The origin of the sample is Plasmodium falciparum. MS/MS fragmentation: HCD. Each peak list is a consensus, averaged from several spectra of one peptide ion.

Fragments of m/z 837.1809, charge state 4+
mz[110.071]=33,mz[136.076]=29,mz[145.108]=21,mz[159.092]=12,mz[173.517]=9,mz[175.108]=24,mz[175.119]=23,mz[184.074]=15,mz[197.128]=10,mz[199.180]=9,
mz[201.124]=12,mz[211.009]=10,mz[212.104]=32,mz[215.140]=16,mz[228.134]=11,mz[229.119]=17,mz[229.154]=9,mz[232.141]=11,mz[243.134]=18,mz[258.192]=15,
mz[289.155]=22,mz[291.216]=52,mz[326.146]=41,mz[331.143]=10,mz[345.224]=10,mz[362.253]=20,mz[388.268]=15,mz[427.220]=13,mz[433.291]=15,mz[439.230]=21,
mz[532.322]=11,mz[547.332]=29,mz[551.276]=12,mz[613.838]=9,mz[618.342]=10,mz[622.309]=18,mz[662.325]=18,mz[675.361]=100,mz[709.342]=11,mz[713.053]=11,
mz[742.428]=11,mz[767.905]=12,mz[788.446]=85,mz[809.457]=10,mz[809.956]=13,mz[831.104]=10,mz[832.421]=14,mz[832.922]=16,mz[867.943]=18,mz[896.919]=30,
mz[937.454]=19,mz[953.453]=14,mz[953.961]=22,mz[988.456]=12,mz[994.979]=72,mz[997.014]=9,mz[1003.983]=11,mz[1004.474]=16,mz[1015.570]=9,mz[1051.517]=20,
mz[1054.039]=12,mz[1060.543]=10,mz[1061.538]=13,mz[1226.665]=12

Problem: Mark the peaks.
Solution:
ion	m/z
y1 +R	175.119
y2 +G	232.141
y3 +I	345.224
y5 +C(cam)I	618.342
y6 +G	675.361
y7 +I	788.446
y9 +NL	1015.570
y11 +PN	1226.665
y11^2	613.838
b3 +(itraq4)-GYW	551.276
b4 +A	622.309
b5 +S	709.342
b7 +LD	937.454
b15^2	896.919
b16^2 +L	953.453
b17^2 +T	1003.983
b17-18^2	994.979
b18-18^2	1051.517
precursor-17^4	832.922
internal-LT-18	197.128
internal-SL	201.124
internal-PN	212.104
internal-LT	215.140
internal-NL	228.134
internal-LD	229.119
internal-EL	243.134
internal-PNN	326.146
internal-IGC(cam)	331.143
internal-IPNN	439.230
Imm-H	110.071
Imm-Y	136.076
Imm-W	159.092
whole tag	145.108
b16^2 isotope	953.961
b17^2 isotope	1004.474

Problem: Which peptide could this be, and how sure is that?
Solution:
#1 (itraq4)-GYWASLDASTQTTHELTIPNNLIGC(cam)IIGR [0.99]

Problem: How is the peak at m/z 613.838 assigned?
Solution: At m/z 613.838 the ion is y11^2, which denotes the last 11 residues (PNNLIGCIIGR), charge 2+.

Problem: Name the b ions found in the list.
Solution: b3, b4, b5, b7, b15, b16 and b17.